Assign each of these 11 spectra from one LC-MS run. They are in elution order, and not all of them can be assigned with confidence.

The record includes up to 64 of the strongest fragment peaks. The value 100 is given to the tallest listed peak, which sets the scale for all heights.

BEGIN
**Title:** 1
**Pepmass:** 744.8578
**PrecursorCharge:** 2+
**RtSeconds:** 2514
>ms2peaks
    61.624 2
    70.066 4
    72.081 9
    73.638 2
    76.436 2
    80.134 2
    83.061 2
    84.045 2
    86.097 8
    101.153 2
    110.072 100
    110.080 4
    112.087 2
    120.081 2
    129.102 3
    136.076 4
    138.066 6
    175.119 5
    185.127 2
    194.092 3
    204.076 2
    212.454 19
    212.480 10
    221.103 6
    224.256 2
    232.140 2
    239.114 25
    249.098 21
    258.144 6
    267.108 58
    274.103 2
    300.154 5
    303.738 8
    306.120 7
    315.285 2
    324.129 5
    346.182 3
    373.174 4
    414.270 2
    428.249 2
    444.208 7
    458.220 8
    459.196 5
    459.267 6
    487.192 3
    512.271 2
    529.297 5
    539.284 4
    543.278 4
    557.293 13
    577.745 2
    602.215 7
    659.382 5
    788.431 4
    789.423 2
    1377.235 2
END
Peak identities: 110.072 immonium H | 267.108 b2 | 239.114 a2 | 249.098 b2-H2O | 72.081 immonium V | 86.097 immonium L/I | 306.120 b3-H2O | 602.215 b5 | 459.267 y4 | 175.119 y1 | 324.129 b3 | 459.196 a4 | 659.382 y6 | 788.431 y7 | 136.076 immonium Y | 346.182 y3 | 487.192 b4 | 232.140 y2 | 112.087 immonium R-NH3 | 428.249 internal TVLN | 84.045 immonium E-H2O
Possible identities:
  HEGYDVETVLNGR - very high
Explained intensity: 65%
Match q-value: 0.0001
Organism: Fructobacillus tropaeoli
Observed mass: 1487.701 Da

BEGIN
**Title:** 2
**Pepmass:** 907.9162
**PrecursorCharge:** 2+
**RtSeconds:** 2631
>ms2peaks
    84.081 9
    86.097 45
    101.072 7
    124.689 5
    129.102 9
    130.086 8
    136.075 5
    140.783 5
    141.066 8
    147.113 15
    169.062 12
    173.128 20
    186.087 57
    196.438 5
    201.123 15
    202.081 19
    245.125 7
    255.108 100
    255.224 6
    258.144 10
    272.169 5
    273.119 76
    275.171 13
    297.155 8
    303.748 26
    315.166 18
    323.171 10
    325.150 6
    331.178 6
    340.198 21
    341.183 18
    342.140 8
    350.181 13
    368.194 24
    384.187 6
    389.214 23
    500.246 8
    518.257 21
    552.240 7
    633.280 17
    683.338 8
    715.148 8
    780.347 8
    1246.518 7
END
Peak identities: 255.108 b3-H2O | 273.119 b3 | 186.087 b2 | 86.097 immonium L/I | 368.194 b4-H2O | 389.214 y3 | 518.257 y4 | 173.128 internal SI-CO | 202.081 internal NS | 315.166 internal NSI | 633.280 y5 | 201.123 internal SI | 147.113 y1 | 275.171 y2 | 169.062 b2-NH3 | 258.144 y2-NH3 | 84.081 immonium K-NH3 | 129.102 y1-H2O | 297.155 internal NSI-H2O | 683.338 b7-NH3 | 500.246 y4-H2O | 130.086 y1-NH3 | 780.347 y6 | 245.125 a3 | 101.072 immonium Q
Possible identities:
  ANSISNLM[Oxidation]STFDENQK - very high
Explained intensity: 76%
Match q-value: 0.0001
Organism: Fructobacillus tropaeoli
Observed mass: 1813.818 Da

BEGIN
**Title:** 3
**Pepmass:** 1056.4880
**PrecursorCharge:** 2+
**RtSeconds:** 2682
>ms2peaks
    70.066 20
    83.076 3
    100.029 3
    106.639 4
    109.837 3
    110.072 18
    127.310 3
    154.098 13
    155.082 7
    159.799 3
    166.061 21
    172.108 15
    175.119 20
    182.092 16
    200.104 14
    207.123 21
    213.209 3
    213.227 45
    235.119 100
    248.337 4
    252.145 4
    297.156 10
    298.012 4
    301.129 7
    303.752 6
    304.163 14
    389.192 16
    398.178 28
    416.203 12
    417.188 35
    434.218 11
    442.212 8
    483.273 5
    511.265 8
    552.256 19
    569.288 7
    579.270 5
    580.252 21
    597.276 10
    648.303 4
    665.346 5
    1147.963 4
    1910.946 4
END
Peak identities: 417.188 b4-NH3 | 580.252 b5-NH3 | 175.119 y1 | 70.066 immonium P | 110.072 immonium H | 182.092 b2-H2O | 172.108 a2 | 200.104 b2 | 304.163 y2 | 416.203 b4-H2O | 434.218 b4 | 597.276 b5 | 297.156 b3 | 511.265 internal PHYI | 569.288 a5 | 579.270 b5-H2O | 648.303 y5
Possible identities:
  QAPHYIYEYEGLTNEER - high
Explained intensity: 41%
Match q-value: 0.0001
Organism: Fructobacillus tropaeoli
Observed mass: 2110.961 Da

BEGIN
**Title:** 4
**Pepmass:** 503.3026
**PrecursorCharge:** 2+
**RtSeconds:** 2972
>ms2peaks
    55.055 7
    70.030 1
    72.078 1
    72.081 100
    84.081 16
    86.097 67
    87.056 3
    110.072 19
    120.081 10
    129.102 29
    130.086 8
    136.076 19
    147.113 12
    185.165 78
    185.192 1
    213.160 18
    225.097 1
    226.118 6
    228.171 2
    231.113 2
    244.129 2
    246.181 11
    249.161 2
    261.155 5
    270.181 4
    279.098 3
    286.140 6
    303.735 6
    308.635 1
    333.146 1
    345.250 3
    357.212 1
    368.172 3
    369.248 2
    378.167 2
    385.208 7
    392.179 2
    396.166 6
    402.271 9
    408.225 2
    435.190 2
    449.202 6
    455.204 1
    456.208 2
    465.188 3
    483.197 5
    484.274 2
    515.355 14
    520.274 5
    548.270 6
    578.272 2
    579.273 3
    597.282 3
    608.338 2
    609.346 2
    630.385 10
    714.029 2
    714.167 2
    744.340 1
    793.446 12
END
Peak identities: 72.081 immonium V | 185.165 a2 | 86.097 immonium L/I | 129.102 y1-H2O | 136.076 immonium Y | 213.160 b2 | 84.081 immonium K-NH3 | 515.355 y5 | 147.113 y1 | 793.446 y7 | 246.181 y2 | 630.385 y6 | 402.271 y4 | 130.086 y1-NH3 | 385.208 internal DLGV | 449.202 internal YDLG | 286.140 internal DLG | 270.181 internal LGV | 279.098 internal YD | 345.250 y3 | 392.179 internal LYD | 228.171 y2-H2O | 369.248 internal LGVV
Possible identities:
  VLYDLGVVK - very high
Explained intensity: 78%
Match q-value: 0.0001
Organism: Fructobacillus tropaeoli
Observed mass: 1004.591 Da

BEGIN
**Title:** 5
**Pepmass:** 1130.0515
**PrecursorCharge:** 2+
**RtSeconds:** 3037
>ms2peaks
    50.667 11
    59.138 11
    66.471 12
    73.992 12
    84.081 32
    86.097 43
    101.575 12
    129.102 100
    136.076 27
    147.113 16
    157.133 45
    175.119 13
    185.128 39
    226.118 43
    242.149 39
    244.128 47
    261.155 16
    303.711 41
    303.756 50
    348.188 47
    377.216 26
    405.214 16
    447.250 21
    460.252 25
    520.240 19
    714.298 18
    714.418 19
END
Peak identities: 129.102 y1-H2O | 348.188 y3 | 244.128 y2-NH3 | 157.133 a2 | 86.097 immonium L/I | 185.128 b2 | 242.149 b3 | 84.081 immonium K-NH3 | 136.076 immonium Y | 377.216 a4 | 520.240 b5 | 147.113 y1 | 261.155 y2 | 405.214 b4
Possible identities:
  AIGYDKPEFGFSADSINVSNK - high
Explained intensity: 64%
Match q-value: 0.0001
Organism: Fructobacillus tropaeoli
Observed mass: 2258.088 Da

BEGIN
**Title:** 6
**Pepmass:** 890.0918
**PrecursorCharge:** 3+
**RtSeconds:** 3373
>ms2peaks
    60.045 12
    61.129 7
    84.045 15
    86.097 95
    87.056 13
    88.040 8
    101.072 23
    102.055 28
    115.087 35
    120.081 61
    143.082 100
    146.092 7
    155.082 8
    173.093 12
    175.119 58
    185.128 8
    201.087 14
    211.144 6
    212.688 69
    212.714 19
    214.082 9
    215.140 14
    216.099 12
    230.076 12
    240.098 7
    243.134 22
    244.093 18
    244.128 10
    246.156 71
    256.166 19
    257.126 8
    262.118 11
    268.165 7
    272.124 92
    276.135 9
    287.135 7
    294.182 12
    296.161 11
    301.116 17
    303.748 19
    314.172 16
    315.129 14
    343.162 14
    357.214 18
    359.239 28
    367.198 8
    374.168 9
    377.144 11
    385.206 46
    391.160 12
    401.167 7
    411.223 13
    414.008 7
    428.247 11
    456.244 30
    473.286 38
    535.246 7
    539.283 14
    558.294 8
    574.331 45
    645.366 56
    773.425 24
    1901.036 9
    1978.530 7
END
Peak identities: 143.082 b2 | 86.097 immonium L/I | 272.124 b3 | 246.156 y2 | 120.081 immonium F | 175.119 y1 | 645.366 y6 | 385.206 b4 | 574.331 y5 | 473.286 y4 | 115.087 a2 | 456.244 b5 | 359.239 y3 | 102.055 immonium E | 773.425 y7 | 101.072 immonium Q | 243.134 internal EL | 357.214 a4 | 244.093 internal NE | 301.116 internal AND | 314.172 internal AEL | 84.045 immonium E-H2O | 315.129 internal NEA | 539.283 b6-H2O | 201.087 internal AE | 215.140 internal EL-CO | 87.056 immonium N | 216.099 internal TN | 391.160 internal FNE | 60.045 immonium S | 173.093 internal AT | 230.076 internal ND | 296.161 internal AEL-H2O | 262.118 internal FN | 428.247 a5 | 377.144 internal NDF | 244.128 a3 | 276.135 internal FQ | 367.198 b4-H2O | 88.040 immonium D | 155.082 internal AT-H2O | 185.128 internal LA | 257.126 internal QQ | 287.135 internal ATN
Possible identities:
  AAELATFNEASSGAANDFQQATNLAR - high
Explained intensity: 82%
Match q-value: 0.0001
Organism: Fructobacillus tropaeoli
Observed mass: 2667.254 Da

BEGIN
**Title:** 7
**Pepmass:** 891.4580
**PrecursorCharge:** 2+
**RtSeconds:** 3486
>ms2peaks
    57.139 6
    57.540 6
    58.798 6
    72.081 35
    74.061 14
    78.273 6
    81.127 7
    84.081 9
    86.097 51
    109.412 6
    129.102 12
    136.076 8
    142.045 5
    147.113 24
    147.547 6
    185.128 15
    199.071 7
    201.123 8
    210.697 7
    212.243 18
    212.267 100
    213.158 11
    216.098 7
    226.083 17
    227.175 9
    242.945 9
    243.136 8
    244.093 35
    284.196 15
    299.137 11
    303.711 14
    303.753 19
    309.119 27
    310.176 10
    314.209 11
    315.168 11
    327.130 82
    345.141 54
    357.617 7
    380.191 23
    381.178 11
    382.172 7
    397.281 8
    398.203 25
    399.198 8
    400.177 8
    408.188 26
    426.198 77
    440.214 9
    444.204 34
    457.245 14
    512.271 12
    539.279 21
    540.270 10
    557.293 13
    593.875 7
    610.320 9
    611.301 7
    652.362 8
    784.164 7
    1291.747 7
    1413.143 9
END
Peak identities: 327.130 b3-H2O | 426.198 b4-H2O | 345.141 b3 | 86.097 immonium L/I | 72.081 immonium V | 244.093 b2 | 444.204 b4 | 147.113 y1 | 539.279 b5-H2O | 226.083 b2-H2O | 185.128 internal LA | 457.245 y3 | 74.061 immonium T | 557.293 b5 | 129.102 y1-H2O | 314.209 internal TVI | 315.168 internal NTV | 213.158 internal VI | 310.176 y2 | 540.270 b5-NH3 | 440.214 y3-NH3 | 84.081 immonium K-NH3 | 227.175 internal IL | 201.123 internal TV | 136.076 immonium Y | 652.362 b6-H2O | 397.281 internal VILA | 216.098 a2
Possible identities:
  ENTVILAIGGNGADFYK - high
Explained intensity: 58%
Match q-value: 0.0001
Organism: Fructobacillus tropaeoli
Observed mass: 1780.901 Da

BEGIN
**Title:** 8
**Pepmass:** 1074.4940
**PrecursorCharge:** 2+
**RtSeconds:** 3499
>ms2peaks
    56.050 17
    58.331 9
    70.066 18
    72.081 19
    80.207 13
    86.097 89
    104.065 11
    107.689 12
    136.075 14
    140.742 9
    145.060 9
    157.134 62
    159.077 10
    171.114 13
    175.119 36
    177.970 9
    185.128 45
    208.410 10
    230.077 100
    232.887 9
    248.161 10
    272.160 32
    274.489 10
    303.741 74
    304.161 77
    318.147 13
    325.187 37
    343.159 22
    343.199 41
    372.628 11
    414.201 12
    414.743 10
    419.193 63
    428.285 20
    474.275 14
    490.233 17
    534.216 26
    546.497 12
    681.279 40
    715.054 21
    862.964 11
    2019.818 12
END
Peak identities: 86.097 immonium L/I | 304.161 y2 | 419.193 y3 | 157.134 a2 | 185.128 b2 | 343.199 b4 | 681.279 y5 | 325.187 b4-H2O | 175.119 y1 | 272.160 internal ITG | 534.216 y4 | 136.075 immonium Y | 171.114 internal GL | 318.147 internal GLM[Oxidation] | 159.077 internal TG
Possible identities:
  AITGLM[Oxidation]SYSDGEIIFDDER - high
Explained intensity: 54%
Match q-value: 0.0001
Organism: Fructobacillus tropaeoli
Observed mass: 2146.973 Da

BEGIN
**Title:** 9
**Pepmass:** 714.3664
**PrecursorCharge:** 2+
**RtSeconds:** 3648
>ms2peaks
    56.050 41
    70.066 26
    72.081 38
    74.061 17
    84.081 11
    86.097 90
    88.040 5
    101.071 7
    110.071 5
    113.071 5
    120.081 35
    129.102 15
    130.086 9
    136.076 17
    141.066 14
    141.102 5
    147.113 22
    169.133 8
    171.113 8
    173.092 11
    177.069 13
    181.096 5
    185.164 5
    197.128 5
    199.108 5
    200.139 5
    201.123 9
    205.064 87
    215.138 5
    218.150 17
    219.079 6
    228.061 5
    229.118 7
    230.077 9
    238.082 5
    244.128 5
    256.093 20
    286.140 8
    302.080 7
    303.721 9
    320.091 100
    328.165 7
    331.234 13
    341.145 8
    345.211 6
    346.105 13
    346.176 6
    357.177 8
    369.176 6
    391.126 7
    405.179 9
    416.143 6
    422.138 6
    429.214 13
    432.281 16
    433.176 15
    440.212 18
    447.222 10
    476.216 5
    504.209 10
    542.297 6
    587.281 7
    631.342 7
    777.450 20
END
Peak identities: 320.091 b3 | 86.097 immonium L/I | 205.064 b2 | 120.081 immonium F | 70.066 immonium P | 147.113 y1 | 777.450 y7 | 256.093 b3-CH4SO | 440.212 b5-CH4SO | 218.150 y2 | 74.061 immonium T | 432.281 y4 | 129.102 y1-H2O | 433.176 b4 | 141.066 b2-CH4SO | 331.234 y3 | 177.069 a2 | 84.081 immonium K-NH3 | 504.209 b5 | 447.222 internal DLAF | 201.123 y2-NH3 | 405.179 a4 | 130.086 y1-NH3 | 357.177 internal GDLA | 286.140 internal GDL | 171.113 internal PT-CO | 587.281 b6-CH4SO | 302.080 b3-H2O | 328.165 internal FPT-H2O | 631.342 internal PTFTLA | 229.118 internal DL | 369.176 b4-CH4SO | 346.176 internal FPT | 476.216 a5 | 197.128 internal TL-H2O | 200.139 y2-H2O | 199.108 internal PT | 181.096 internal PT-H2O | 88.040 immonium D | 215.138 internal TL
Possible identities:
  M[Oxidation]GDLAFPTFTLAK - very high
Explained intensity: 74%
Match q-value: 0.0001
Organism: Fructobacillus tropaeoli
Observed mass: 1426.718 Da

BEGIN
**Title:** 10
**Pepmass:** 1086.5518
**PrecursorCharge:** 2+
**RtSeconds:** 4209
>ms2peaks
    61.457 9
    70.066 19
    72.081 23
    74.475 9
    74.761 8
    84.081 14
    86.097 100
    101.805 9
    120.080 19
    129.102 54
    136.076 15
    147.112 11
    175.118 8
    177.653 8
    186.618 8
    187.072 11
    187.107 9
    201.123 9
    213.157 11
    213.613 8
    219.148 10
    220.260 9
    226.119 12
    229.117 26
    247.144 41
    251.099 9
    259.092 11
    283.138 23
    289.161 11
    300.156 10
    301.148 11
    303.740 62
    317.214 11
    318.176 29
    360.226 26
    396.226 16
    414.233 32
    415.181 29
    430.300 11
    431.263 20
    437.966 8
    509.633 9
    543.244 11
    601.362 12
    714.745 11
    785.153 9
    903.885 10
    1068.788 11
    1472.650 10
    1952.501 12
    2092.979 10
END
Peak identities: 86.097 immonium L/I | 129.102 y1-H2O | 247.144 b2 | 414.233 y4-NH3 | 318.176 y3 | 360.226 b3 | 72.081 immonium V | 431.263 b4 | 120.080 immonium F | 84.081 immonium K-NH3 | 147.112 y1 | 301.148 y3-NH3 | 219.148 a2
Possible identities:
  VFLAGSDSALSAGFMSSIIGNK - low
Observed mass: 2171.089 Da
Likely also present: ADIDYSWDEAATAYGNLGIK (2+), giving 187.072 b2 | 300.156 b3 | 317.214 y3 | 415.181 b4 | 430.300 y4 | 601.362 y6

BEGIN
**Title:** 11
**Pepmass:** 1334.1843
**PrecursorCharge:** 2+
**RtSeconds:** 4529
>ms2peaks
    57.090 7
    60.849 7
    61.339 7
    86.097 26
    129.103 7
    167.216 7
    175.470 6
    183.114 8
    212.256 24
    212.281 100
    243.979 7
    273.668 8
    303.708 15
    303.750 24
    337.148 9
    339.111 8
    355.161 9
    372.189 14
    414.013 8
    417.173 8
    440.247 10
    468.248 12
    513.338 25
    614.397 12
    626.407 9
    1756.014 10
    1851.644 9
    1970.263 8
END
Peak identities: 86.097 immonium L/I | 513.338 y5 | 372.189 b4 | 614.397 y6 | 468.248 b5-NH3 | 355.161 b4-NH3 | 129.103 y1-H2O
Possible identities:
  QVSGIEDLTFLTFGEPGFDTPAVVK - low
Observed mass: 2666.354 Da

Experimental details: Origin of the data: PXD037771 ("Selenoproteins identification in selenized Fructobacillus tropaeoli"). Derived from Fructobacillus tropaeoli. Experimental condition: strain: CRL 2034; material: cell-free extract; medium: MRSf; time: 24 h growth; extract: size-exclusion chromatography selenium peak fraction, trypsin digest. The digestion used trypsin. Peptides were fragmented with HCD and the spectra were recorded on Q Exactive HF.